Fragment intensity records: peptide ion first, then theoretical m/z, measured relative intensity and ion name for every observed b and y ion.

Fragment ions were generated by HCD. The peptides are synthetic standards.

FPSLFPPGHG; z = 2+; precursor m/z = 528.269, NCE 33
213.098 8 y2
232.616 2 y5++
245.128 18 b2
270.120 3 y3
306.150 2 y6++
332.160 9 b3
367.172 12 y4
445.245 13 b4
454.735 33 y9++
464.225 100 y5
490.753 2 b9++
592.313 3 b5
611.294 29 y6
724.378 6 y7
811.410 19 y8
843.440 2 b8
908.462 2 y9

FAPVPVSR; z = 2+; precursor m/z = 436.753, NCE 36
175.119 10 y1
219.113 5 b2
229.640 15 y4++
262.151 5 y2
361.219 5 y3
458.272 100 y4
557.341 7 y5
654.393 31 y6
725.430 1 y7

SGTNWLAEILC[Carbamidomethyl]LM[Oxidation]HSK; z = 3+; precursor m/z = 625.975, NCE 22
145.061 17 b2
147.113 4 y1
234.145 4 y2
246.108 21 b3
360.151 8 b4
518.239 4 y4
546.231 12 b5
573.786 8 y9++
609.305 58 y10++
631.323 4 y5
665.846 100 y11++
758.886 92 y12++
791.354 8 y6
815.908 71 y13++
866.431 38 y14++
894.942 8 y15++

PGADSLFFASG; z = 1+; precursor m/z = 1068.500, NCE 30
155.081 6 b2
226.119 18 b3
341.146 100 b4
428.178 24 b5
528.245 4 y5
541.262 20 b6
688.330 29 b7
835.398 13 b8
906.436 7 b9
993.468 3 b10

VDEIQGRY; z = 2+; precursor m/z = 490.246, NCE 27
182.081 52 y1
215.103 51 b2
338.182 5 y2
344.145 51 b3
383.198 3 y6++
395.204 43 y3
457.229 7 b4
523.262 100 y4
636.346 45 y5
765.389 79 y6
798.410 5 b7
880.416 90 y7

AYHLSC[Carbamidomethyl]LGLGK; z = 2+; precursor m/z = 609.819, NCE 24
147.113 4 y1
204.134 11 y2
235.108 2 b2
317.218 2 y3
372.167 34 b3
374.240 5 y4
485.251 13 b4
487.324 2 y5
492.768 100 y9++
572.283 3 b5
574.300 11 y10++
647.354 5 y6
734.387 34 y7
845.397 3 b7
847.471 34 y8
902.419 5 b8
984.530 10 y9
1015.503 6 b9
1072.524 4 b10

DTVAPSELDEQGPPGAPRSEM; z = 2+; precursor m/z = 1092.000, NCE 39
150.058 6 y1
217.082 74 b2
316.150 35 b3
387.187 18 b4
484.240 9 b5
522.234 7 y4
619.287 85 y5
690.324 9 y6
747.345 21 y7
844.398 44 y8
941.451 100 y9
998.472 90 y10
1126.531 29 y11
1255.574 31 y12
1370.600 19 y13
1483.685 7 y14

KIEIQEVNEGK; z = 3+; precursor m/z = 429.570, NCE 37
147.113 27 y1
204.134 100 y2
242.186 17 b2
333.177 34 y3
371.229 49 b3
447.220 77 y4
484.313 44 b4
546.288 32 y5
612.372 6 b5
675.331 22 y6
741.414 7 b6

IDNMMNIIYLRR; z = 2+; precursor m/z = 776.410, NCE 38
175.119 74 y1
229.118 28 b2
331.220 4 y2
343.161 75 b3
417.271 4 y6++
444.304 4 y3
474.202 10 b4
474.293 5 y7++
539.813 10 y8++
605.242 4 b5
605.333 11 y9++
607.367 11 y4
662.355 100 y10++
719.285 9 b6
719.868 17 y11++
720.452 11 y5
832.369 5 b7
833.536 6 y6
947.578 14 y7
1078.619 11 y8
1209.659 3 y9
1323.702 1 y10
1377.702 5 b11
1438.729 2 y11

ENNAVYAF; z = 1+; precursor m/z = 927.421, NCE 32
166.086 6 y1
237.123 6 y2
244.093 37 b2
358.136 75 b3
429.173 100 b4
528.241 22 b5
691.305 7 b6